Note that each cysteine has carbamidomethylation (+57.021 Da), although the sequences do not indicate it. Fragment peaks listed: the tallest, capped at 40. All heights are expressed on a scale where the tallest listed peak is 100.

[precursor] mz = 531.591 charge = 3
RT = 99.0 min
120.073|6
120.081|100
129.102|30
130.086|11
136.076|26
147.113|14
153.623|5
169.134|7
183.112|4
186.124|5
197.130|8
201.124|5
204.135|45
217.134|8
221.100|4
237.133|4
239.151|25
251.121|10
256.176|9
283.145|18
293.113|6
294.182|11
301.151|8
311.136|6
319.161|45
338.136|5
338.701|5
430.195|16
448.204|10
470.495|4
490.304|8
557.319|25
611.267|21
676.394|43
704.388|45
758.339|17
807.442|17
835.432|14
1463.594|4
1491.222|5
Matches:
* VRPFGFMFYEN(+0.98)GK [99%]
Calculated mass: 1591.7493 Da
Explained intensity: 82%
Bonds covered: 9 of 12
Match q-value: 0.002
Residues the ladder does not order: V1-R2, P3-G5
Peak identities:
  147.113 y1
  204.135 y2
  319.161 y3
  448.204 y4
  611.267 y5
  758.339 y6
  256.176 b2
  557.319 b5
  704.388 b6
  835.432 b7
  129.102 y1-H2O
  130.086 y1-NH3
  186.124 y2-H2O
  301.151 y3-H2O
  430.195 y4-H2O
  239.151 b2-NH3
  120.081 b2-NH3 2+
  676.394 a6
  283.145 FY-CO internal
  293.113 YE internal
  311.136 FY internal
  136.076 Y immonium

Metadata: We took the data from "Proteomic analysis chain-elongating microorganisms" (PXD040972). Conditions of this sample: organism: Clostridium kluyveri-dominated enrichment culture; material: cell pellet; medium: mineral medium. The protease here was trypsin. Mass spectrometer Q Exactive, fragmentation HCD.